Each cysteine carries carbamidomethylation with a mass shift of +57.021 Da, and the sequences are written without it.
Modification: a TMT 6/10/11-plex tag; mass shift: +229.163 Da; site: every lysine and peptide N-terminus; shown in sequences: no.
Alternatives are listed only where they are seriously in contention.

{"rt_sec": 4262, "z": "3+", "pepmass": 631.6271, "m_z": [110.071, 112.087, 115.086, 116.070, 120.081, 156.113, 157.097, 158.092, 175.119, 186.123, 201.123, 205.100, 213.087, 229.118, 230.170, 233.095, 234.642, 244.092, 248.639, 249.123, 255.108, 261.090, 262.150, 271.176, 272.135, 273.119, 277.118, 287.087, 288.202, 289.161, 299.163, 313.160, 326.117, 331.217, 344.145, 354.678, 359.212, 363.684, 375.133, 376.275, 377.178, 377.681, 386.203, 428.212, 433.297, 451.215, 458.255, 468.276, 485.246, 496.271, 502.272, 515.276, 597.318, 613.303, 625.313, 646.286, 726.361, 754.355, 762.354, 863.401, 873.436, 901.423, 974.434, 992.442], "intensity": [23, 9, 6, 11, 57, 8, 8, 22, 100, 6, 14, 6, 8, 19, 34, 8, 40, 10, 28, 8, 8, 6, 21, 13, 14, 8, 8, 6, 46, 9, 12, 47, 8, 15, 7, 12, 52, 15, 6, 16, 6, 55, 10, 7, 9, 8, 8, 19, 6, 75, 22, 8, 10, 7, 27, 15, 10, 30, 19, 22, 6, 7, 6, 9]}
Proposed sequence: EHEEFETMENVNR (99%)
Formula: C76[13C]4H122N21[15N]O29S
Theoretical neutral mass: 1891.8573 Da
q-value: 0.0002
From protein: Adenylate cyclase type 7 (ADCY7, P51828)
Order not shown by the fragments: M8-E9, N10-V11
Fragment ions:
- 110.07: imm. H
- 112.09: imm. R-NH3
- 120.08: imm. F
- 158.09: y1-NH3
- 175.12: y1
- 205.10: int(TM-CO)
- 230.17: cleaved tag
- 233.10: int(TM)
- 244.09: int(EN)
- 248.64: b2 2+
- 249.12: int(EF-CO)
- 261.09: int(ME)
- 272.14: y2-NH3
- 277.12: int(EF)
- 289.16: y2
- 313.16: b3 2+
- 331.22: a1
- 359.21: b1
- 375.13: int(MEN)
- 377.68: b4 2+
- 451.22: b5 2+
- 468.28: a2
- 485.25: y4-NH3
- 496.27: b2
- 502.27: y4
- 597.32: a3
- 613.30: y5-H2O
- 625.31: b3
- 726.36: a4
- 754.36: b4
- 762.35: y6
- 863.40: y7
- 901.42: b5
- 974.43: y8-H2O
- 992.44: y8

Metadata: The sample was obtained from Homo sapiens. Sample details: strain: MIA PaCa-2; material: cells. Enzyme: trypsin. Instrument of acquisition: Q Exactive.